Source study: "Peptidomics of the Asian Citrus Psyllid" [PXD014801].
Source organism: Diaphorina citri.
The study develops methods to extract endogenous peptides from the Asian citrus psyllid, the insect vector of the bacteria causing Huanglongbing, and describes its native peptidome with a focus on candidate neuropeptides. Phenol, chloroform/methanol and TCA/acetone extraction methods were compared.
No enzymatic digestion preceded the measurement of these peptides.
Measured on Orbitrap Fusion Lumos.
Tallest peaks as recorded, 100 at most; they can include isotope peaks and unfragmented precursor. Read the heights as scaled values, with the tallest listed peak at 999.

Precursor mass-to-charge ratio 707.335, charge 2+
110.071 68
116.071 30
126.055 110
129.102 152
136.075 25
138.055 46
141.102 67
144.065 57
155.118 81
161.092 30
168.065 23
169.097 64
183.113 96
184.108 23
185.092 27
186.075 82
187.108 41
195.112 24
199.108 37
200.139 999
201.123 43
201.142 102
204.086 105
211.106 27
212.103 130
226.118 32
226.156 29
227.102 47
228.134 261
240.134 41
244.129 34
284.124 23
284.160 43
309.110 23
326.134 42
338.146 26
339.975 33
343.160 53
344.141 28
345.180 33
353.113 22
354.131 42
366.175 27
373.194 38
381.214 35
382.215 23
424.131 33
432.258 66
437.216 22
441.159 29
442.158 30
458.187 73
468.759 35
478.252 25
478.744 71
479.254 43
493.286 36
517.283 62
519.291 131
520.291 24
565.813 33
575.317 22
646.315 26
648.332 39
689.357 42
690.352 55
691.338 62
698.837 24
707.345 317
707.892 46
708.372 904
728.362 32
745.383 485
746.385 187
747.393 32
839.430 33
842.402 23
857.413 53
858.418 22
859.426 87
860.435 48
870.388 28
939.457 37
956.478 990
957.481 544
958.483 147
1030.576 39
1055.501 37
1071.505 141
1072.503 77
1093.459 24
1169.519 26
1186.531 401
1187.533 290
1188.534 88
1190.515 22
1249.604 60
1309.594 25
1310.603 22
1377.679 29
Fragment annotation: 432.258 = y4, 519.291 = y5, 648.332 = y6, 745.383 = y7, 373.194 = y7++, 859.426 = y8, 956.478 = y9, 478.744 = y9++, 1071.505 = y10, 1186.531 = y11, 228.134 = b2, 343.160 = b3, 458.187 = b4, 728.362 = y7-NH3, 842.402 = y8-NH3, 939.457 = y9-NH3, 211.106 = b2-NH3, 326.134 = b3-NH3, 441.159 = b4-NH3, 200.139 = a2, 184.108 = internal-PN-CO, 199.108 = internal-PE-CO, 212.103 = internal-PN, 227.102 = internal-PE, 442.158 = internal-DDPN, 201.142 = a2 13C, 520.291 = y5 13C, 746.385 = y7 13C, 747.393 = y7 13C2, 860.435 = y8 13C, 957.481 = y9 13C, 958.483 = y9 13C2, 1072.503 = y10 13C, 1187.533 = y11 13C, 1188.534 = y11 13C2
Interpretation: NIDDPNPESGTRV (99%)
Modifications: none | Elemental formula: C57H92N18O24 | Monoisotopic mass: 1412.6532 Da | Matched intensity: 60% | Bonds covered: 8 of 12 | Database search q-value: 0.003 | Protein match: Uncharacterized protein LOC103513319 (LOC103513319, A0A1S3D806) | Taxon: Diaphorina citri | Order taken from the database: N1-I2, G10-V13
Likely also present: APAGAASGRVPPPPPA, charge 2, m/z 706.89; its peaks: 169.097 = b2, 187.108 = y2, 240.134 = b3, 284.160 = y3, 381.214 = y4, 575.317 = y6